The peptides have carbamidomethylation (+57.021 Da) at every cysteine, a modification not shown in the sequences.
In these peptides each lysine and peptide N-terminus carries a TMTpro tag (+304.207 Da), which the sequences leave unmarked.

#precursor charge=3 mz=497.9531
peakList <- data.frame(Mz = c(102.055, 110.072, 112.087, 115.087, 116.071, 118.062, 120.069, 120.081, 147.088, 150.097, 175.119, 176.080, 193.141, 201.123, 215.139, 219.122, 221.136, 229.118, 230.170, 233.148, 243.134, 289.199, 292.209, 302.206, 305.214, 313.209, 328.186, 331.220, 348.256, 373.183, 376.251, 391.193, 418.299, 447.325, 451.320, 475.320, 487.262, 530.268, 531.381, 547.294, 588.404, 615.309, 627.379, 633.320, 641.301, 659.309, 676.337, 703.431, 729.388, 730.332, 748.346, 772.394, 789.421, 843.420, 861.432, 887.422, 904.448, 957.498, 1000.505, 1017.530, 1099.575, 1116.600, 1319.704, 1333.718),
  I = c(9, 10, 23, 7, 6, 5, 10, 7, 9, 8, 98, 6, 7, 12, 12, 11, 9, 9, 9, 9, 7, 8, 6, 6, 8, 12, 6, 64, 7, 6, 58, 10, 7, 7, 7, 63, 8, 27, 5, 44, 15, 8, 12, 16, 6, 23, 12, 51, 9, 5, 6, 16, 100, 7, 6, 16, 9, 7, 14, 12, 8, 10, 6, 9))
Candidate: AVLDLESERR
Match probability: 0.99
Other contenders: none found
Matched intensity: 74% | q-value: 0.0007 | Source protein: Helicase-like transcription factor (HLTF, Q14527) | Position in protein: 572-581 | Protein's organism: Homo sapiens | Observed mass: 1490.837 Da | Order not fixed by the main ion series: S7-E8
Annotation: 175.119 is y1+, 331.220 is y2+, 547.294 is y4+, 676.337 is y5+, 789.421 is y6+, 904.448 is y7+, 1017.530 is y8+, 1116.600 is y9+, 376.251 is b1+, 475.320 is b2+, 588.404 is b3+, 703.431 is b4+, 313.209 is y2-H2O+, 530.268 is y4-NH3+, 659.309 is y5-NH3+, 772.394 is y6-NH3+, 887.422 is y7-NH3+, 1000.505 is y8-NH3+, 1099.575 is y9-NH3+, 348.256 is a1+, 447.325 is a2+, 201.123 is internal-LD-CO, 215.139 is internal-LE-CO, 229.118 is internal-LD, 243.134 is internal-LE, 328.186 is internal-VLD, 373.183 is internal-SER, 102.055 is imm E, 112.087 is imm R-NH3, 305.214 is tag ion

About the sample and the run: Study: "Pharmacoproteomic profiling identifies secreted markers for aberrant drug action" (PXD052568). The biological source of the sample is Homo sapiens. The study profiled the effects of 46 drugs and 8 tool compounds with different levels of liver-injury concern on the secretome of HepaRG hepatocyte-like cells, using TMT-based proteomics. Intracellular thermal proteome profiling was used to link dysregulated mechanisms to extracellular markers. Sample conditions: strain: HepaRG. Digested with trypsin.